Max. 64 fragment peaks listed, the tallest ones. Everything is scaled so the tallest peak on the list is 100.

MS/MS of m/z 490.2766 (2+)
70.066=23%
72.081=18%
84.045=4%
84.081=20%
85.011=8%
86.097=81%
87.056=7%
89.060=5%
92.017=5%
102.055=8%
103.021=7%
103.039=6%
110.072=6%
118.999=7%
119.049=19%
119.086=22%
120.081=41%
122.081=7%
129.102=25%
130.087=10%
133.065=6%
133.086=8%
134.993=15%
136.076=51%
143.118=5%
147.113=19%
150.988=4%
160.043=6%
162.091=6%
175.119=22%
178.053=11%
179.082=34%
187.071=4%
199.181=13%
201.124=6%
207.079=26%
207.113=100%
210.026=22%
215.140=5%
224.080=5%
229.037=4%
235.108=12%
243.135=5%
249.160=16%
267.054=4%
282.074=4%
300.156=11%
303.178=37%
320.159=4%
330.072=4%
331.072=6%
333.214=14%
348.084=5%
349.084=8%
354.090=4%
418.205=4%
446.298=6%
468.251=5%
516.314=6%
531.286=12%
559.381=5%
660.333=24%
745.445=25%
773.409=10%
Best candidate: SFGEIISVK [99%]
PTMs: none
Chemical formula: C45H74N10O14
Mass error: +0.1 ppm
Share of listed intensity explained: 43%
Bond coverage: 5 of 8
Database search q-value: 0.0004
Protein: Uncharacterized RNA-binding protein YGR250C (YGR250C, P53316)
Protein's organism: Saccharomyces cerevisiae
Observed mass: 978.539 Da
Interpreted peaks:
70.066=23% "n/a"
72.081=18% "imm V"
84.045=4% "imm E-18"
84.081=20% "imm K-17"
85.011=8% "n/a"
86.097=81% "imm L/I"
87.056=7% "n/a"
89.060=5% "n/a"
92.017=5% "n/a"
102.055=8% "imm E"
103.021=7% "n/a"
103.039=6% "n/a"
110.072=6% "n/a"
118.999=7% "n/a"
119.049=19% "n/a"
119.086=22% "n/a"
120.081=41% "imm F"
122.081=7% "n/a"
129.102=25% "y1-18"
130.087=10% "y1-17"
133.065=6% "n/a"
133.086=8% "n/a"
134.993=15% "n/a"
136.076=51% "n/a"
143.118=5% "n/a"
147.113=19% "y1"
150.988=4% "n/a"
160.043=6% "n/a"
162.091=6% "n/a"
175.119=22% "n/a"
178.053=11% "n/a"
179.082=34% "n/a"
187.071=4% "n/a"
199.181=13% "n/a"
201.124=6% "n/a"
207.079=26% "n/a"
207.113=100% "a2"
210.026=22% "n/a"
215.140=5% "y4-17^2"
224.080=5% "n/a"
229.037=4% "n/a"
235.108=12% "b2"
243.135=5% "n/a"
249.160=16% "n/a"
267.054=4% "n/a"
282.074=4% "n/a"
300.156=11% "int(GEI)"
303.178=37% "n/a"
320.159=4% "n/a"
330.072=4% "n/a"
331.072=6% "n/a"
333.214=14% "y3"
348.084=5% "n/a"
349.084=8% "n/a"
354.090=4% "n/a"
418.205=4% "n/a"
446.298=6% "y4"
468.251=5% "n/a"
516.314=6% "n/a"
531.286=12% "n/a"
559.381=5% "y5"
660.333=24% "n/a"
745.445=25% "y7"
773.409=10% "n/a"

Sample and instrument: The study's record names Chlamydomonas reinhardtii and Saccharomyces cerevisiae. Recorded for this sample: material: cell lysate; medium: full medium with 2% glucose; extract: GFP-Trap co-immunoprecipitation, on-bead tryptic digest. For digestion, trypsin was used. Acquisition instrument: Q Exactive HF. Peaks come from MaxQuant's processed lists, in which most multiply charged fragments are given as 1+.